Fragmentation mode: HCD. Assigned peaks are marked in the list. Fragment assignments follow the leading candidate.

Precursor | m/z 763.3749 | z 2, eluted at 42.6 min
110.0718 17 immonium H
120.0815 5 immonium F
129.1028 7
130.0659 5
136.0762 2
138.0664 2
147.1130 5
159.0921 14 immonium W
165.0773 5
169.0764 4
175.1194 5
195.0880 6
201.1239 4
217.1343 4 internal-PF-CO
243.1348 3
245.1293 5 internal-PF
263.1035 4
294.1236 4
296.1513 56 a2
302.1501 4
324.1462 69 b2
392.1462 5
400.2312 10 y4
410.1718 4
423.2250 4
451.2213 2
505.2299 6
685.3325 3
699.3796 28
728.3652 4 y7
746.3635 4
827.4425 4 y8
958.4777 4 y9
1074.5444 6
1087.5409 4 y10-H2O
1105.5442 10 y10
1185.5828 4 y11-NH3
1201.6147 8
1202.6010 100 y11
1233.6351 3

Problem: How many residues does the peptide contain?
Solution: A total of 13 residues.

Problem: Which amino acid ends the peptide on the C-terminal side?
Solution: P = proline.

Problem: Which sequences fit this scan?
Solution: HWPFMVVNDAGRP
Posterior probability: 99%
Not ruled out: -

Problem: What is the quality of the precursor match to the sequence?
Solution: The calculated m/z comes out at 763.3721, for an error of +3.7 ppm.

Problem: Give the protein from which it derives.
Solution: Heat shock cognate 71 kDa protein (HSPA8, P11142), residues 89 to 101.